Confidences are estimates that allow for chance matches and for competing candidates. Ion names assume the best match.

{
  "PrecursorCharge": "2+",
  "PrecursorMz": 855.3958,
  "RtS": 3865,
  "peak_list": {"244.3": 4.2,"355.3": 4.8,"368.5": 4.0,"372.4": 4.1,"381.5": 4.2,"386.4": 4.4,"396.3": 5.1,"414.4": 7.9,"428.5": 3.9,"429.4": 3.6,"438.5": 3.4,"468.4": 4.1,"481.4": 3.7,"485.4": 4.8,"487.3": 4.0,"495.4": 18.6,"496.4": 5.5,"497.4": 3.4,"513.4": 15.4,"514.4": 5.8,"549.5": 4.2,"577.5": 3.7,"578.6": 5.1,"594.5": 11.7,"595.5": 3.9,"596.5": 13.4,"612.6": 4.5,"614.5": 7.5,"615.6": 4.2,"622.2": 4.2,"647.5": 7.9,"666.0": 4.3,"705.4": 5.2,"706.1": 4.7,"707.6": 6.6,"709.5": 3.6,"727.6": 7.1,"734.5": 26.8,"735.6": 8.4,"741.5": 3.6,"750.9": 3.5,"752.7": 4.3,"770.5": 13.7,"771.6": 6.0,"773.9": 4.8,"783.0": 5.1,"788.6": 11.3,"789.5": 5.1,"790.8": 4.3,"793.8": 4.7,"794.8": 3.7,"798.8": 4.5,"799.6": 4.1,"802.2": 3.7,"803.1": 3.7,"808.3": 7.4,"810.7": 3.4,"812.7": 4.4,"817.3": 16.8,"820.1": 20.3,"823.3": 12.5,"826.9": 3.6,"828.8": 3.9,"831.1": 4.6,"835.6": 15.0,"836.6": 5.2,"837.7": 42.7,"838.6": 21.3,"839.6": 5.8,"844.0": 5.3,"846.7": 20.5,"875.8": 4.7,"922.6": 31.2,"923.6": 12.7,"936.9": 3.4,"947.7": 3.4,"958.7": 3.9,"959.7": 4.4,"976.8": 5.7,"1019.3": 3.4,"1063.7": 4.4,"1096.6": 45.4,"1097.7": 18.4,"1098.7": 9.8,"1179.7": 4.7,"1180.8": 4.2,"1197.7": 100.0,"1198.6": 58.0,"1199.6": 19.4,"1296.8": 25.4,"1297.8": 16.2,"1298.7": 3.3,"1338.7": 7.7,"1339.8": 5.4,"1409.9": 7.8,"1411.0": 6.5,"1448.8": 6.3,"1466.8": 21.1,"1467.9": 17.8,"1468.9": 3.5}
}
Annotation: y10+ = 1197.7, y10+ iso1 = 1198.6, y9+ = 1096.6, y8+ = 922.6, y6+ = 734.5, y11+ = 1296.8, b14+ = 1466.8, precursor-H2O++ = 846.7, b6-H2O+ = 495.4, y9+ iso1 = 1097.7, b14+ iso1 = 1467.9, y11+ iso1 = 1297.8, b6+ = 513.4, y7+ = 835.6, b8-H2O+ = 770.5, b7-H2O+ = 596.5, y8+ iso1 = 923.6, b8+ = 788.6, y6+ iso1 = 735.6, y5+ = 647.5, b5+ = 414.4, y12+ = 1409.9, b13+ = 1338.7, b7+ = 614.5, y12+ iso1 = 1411.0, b14-H2O+ = 1448.8, b8-H2O+ iso1 = 771.6, b6+ iso1 = 514.4, b10+ = 976.8, b6-H2O+ iso1 = 496.4, b13+ iso1 = 1339.8, y7+ iso1 = 836.6, b8+ iso1 = 789.5, b5-H2O+ = 396.3, y3-NH3+ = 355.3, a6+ = 485.4, y10-H2O+ = 1179.7, b11+ = 1063.7, a5+ = 386.4, y10-H2O+ iso1 = 1180.8, y2+ = 244.3, y3+ = 372.4, b10-H2O+ = 958.7
Top hit: GGSVLVTC(pam)STSC(cam)DQPK
Reliability: 90%
Calculated mass: 1708.7760 Da; Mass error: +0.6 ppm; Intensity explained: 63%; Bonds covered: 10 of 15; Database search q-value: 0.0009; Protein: Intercellular adhesion molecule 1 (ICAM1, P05362); Location: 41-56; Observed mass: 1708.777 Da; Residues the ladder does not order: G1-V4, C12-D13, P15-K16

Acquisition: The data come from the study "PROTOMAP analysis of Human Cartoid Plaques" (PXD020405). The sample was taken from Homo sapiens. 100 µg protein extract separated on 10% SDS-PAGE; each lane cut into 22 bands, in-gel trypsin digestion; label-free LC-MS/MS on LTQ or LTQ Orbitrap Velos. Sample conditions: material: carotid atherosclerotic plaque tissue; clinical group: carotid atherosclerosis; method: SDS-PAGE in-gel tryptic digest, label-free LC-MS/MS; fraction: gel band 5. Digestion enzyme: trypsin. Fragmentation: CID. Fragment masses are of low resolution, good to about 0.5 m/z.